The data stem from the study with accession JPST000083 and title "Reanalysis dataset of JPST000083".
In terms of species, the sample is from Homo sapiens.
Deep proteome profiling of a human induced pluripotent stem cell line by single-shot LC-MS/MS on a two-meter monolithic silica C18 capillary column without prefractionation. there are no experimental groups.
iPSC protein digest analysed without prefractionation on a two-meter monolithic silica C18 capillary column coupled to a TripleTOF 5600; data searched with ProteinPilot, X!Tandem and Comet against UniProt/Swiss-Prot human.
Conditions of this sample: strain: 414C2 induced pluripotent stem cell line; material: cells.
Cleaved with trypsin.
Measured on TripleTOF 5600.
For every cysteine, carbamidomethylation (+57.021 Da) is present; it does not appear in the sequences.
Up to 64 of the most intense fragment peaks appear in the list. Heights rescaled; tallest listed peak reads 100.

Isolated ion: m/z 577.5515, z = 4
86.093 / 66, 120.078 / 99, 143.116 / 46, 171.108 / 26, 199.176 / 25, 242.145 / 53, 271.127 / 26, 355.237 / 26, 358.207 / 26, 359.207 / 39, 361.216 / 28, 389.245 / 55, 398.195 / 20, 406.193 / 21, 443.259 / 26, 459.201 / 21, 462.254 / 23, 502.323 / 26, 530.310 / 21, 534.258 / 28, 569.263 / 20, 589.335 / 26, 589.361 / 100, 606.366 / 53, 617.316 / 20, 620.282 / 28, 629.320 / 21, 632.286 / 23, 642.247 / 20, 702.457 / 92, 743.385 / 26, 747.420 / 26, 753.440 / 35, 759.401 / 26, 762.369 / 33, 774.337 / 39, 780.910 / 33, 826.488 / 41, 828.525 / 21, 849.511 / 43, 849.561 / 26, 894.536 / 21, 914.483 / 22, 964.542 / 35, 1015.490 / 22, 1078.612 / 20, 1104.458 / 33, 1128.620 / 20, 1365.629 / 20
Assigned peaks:
m/z 355.237: b3
m/z 389.245: y3
m/z 502.323: y4
m/z 589.335: b6-NH3
m/z 589.361: y5
m/z 606.366: b6
m/z 702.457: y6
m/z 753.440: b7
m/z 849.511: y7
m/z 964.542: y8
First choice: QIIPPGFCTNTNDFLSLLEK (fairly confident, 90%)
Theoretical neutral mass: 2306.1617 Da
Error: +6.6 ppm
Explained intensity: 30%
Cleavages seen: 9 of 19
From protein: Histone acetyltransferase type B catalytic subunit (HAT1, O14929)
Position in protein: 113-132
Species: Homo sapiens
Neutral mass: 2306.177 Da